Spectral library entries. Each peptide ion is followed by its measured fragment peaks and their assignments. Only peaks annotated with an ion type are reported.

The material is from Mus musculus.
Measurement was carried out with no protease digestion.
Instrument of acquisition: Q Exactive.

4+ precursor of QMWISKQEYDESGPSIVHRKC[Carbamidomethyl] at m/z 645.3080
101.070 23 a1
102.055 28 imm(E)
110.071 67 imm(H)
136.076 100 imm(Y)
159.092 59 imm(W)
371.156 25 int(ESGP)
429.158 21 b3-NH3
600.302 46 y4
699.372 45 y5
996.538 21 y8
1053.560 23 y9
1140.592 61 y10
1251.624 23 y11-H2O
1269.626 56 y11
1384.658 82 y12
1547.732 79 y13
1787.808 43 y15-NH3
1804.827 47 y15
2019.944 90 y17
Estimated confidence: 0.99

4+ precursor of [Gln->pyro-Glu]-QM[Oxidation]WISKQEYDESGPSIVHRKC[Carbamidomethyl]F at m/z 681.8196
102.055 10 imm(E)
110.071 14 imm(H)
120.081 32 imm(F)
136.075 52 imm(Y)
159.091 50 imm(W)
173.128 35 int(IS-CO)
195.075 15 b2-CH4SO
201.123 11 int(IS)
216.133 12 int(SK)
259.073 18 b2
417.157 14 a3
445.151 42 b3
530.242 12 a4
558.236 10 b4
610.308 11 y4
747.368 26 y5
846.438 30 y6
1030.470 12 b8
1143.605 26 y9
1200.626 32 y10
1287.657 70 y11
1398.690 14 y12-H2O
1416.702 42 y12
1531.719 82 y13
1694.789 43 y14
1805.806 9 y15-H2O
1823.842 19 y15
1951.889 33 y16
2079.987 21 y17
2166.999 100 y18
2280.093 26 y19
2466.177 34 y20
Estimated confidence: 0.99